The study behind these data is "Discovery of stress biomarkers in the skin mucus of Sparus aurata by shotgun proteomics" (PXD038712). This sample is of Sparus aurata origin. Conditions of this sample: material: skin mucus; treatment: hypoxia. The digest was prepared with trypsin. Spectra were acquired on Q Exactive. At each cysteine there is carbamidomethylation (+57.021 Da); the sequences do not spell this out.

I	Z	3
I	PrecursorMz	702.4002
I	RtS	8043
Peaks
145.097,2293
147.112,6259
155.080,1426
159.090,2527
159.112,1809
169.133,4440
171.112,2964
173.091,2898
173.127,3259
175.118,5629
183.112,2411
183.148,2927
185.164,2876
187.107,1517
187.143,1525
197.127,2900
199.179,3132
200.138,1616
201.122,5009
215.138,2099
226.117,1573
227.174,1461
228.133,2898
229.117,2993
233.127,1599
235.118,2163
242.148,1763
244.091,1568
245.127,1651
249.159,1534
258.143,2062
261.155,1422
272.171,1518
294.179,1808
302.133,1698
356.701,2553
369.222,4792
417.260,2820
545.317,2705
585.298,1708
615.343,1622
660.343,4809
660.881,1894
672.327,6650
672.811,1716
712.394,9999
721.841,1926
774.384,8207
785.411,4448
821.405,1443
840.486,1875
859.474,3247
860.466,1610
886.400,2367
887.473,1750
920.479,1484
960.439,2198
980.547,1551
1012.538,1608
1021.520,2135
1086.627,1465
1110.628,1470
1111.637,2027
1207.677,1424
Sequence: TAEFKPFVVFVKPPTIER
Estimated probability: 99%
Formula: C102H157N23O25 | Error: +3.2 ppm | Backbone bonds with an ion: 8 of 17 | Source protein: MAGUK p55 scaffold protein 7a (MPP7, A0A671YN75) | Neutral mass: 2104.179 Da
Ion assignments: 712.394 [y6]; 175.118 [y1]; 173.091 [b2]; 356.701 [y6++]; 145.097 [a2]; 840.486 [y7]; 302.133 [b3]; 615.343 [y5]; 920.479 [b8]; 1086.627 [y9]; 155.080 [b2-H2O]